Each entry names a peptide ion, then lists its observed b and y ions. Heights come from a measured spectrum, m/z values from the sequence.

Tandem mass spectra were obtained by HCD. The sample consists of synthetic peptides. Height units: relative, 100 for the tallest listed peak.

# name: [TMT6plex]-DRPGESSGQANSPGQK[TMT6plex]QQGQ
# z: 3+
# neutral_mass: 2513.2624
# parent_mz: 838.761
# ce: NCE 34
m/z, height, label
664.823, 100, b11++
572.283, 76, b9++
550.307, 75, y8++
708.339, 52, b12++
607.802, 47, b10++
1099.606, 40, y8+
593.823, 30, y9++
345.197, 25, b1+
817.473, 19, y5+
392.711, 18, b5++
147.076, 17, y1+
501.298, 15, b2+
1186.638, 15, y9+
204.098, 14, y2+
1002.553, 13, y7+
508.254, 12, b8++
784.415, 9, b5+
1143.559, 9, b9+
1328.639, 9, b11+
332.156, 7, y3+
785.376, 7, b14++
251.153, 6, b2++
1214.596, 6, b10+
1300.681, 6, y10+
1415.671, 6, b12+
479.743, 5, b7++
849.406, 5, b15++
945.531, 5, y6+
1015.501, 5, b8+
1028.035, 5, b16++
436.227, 4, b6++
1092.064, 4, b17++
460.215, 3, y4+
1085.544, 3, y19++
1371.718, 3, y11+
328.190, 2, b4++
501.780, 2, y7++
756.866, 2, b13++
871.447, 2, b6+
958.479, 2, b7+
1184.604, 2, b19++
655.372, 1, b4+
750.392, 1, y12++
822.419, 1, y14++
1007.493, 1, y18++
1156.093, 1, b18++
//

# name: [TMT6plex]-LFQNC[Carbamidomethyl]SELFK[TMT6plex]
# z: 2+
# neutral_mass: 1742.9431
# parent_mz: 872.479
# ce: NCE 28
m/z, height, label
376.276, 100, y1+
343.254, 95, b1+
490.323, 65, b2+
636.428, 62, y3+
523.344, 60, y2+
618.381, 54, b3+
1401.703, 53, y9+
1108.529, 51, b7+
1368.682, 43, b9+
1126.576, 40, y7+
1254.635, 38, y8+
1221.614, 36, b8+
852.503, 33, y5+
732.424, 29, b4+
1012.534, 26, y6+
//

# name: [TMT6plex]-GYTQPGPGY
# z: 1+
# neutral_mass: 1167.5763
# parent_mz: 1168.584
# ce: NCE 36
m/z, height, label
679.361, 100, b4+
551.303, 92, b3+
450.255, 65, b2+
336.155, 47, y3+
287.192, 35, b1+
490.230, 33, y5+
393.177, 25, y4+
833.435, 14, b6+
776.414, 6, b5+
239.103, 4, y2+
182.081, 2, y1+
987.510, 2, b8+
618.288, 1, y6+
//

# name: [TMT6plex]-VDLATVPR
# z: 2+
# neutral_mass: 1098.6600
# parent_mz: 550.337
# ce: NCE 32
m/z, height, label
656.409, 100, y6+
444.266, 86, b2+
729.434, 60, b5+
828.503, 53, b6+
771.436, 39, y7+
175.119, 32, y1+
628.387, 25, b4+
329.239, 24, b1+
272.172, 21, y2+
543.325, 15, y5+
557.350, 15, b3+
472.288, 14, y4+
371.240, 6, y3+
//

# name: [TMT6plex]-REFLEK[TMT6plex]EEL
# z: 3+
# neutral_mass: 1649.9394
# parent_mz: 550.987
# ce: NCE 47
m/z, height, label
193.639, 100, b1++
132.102, 92, y1+
904.509, 92, b5+
258.161, 83, b2++
386.271, 80, b1+
452.758, 80, b5++
876.488, 65, y5+
331.695, 49, b3++
662.382, 37, b3+
515.314, 35, b2+
388.237, 21, b4++
775.466, 21, b4+
760.430, 19, b8++
495.289, 16, y6++
//

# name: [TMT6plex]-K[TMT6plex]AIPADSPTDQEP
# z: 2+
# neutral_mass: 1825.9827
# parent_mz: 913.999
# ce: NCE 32
m/z, height, label
727.916, 100, b10++
856.467, 99, b12++
527.837, 73, b6++
771.549, 73, b3+
791.946, 73, b11++
1054.666, 35, b6+
1141.698, 25, b7+
571.353, 23, b7++
658.465, 23, b2+
670.403, 17, b9++
587.428, 13, b1+
116.071, 8, y1+
619.879, 8, b8++
939.639, 8, b5+
1056.448, 7, y10+
686.299, 6, y6+
1454.826, 6, b10+
245.113, 4, y2+
773.331, 4, y7+
1339.799, 4, b9+
868.602, 2, b4+
1169.532, 2, y11+
1582.884, 2, b11+
//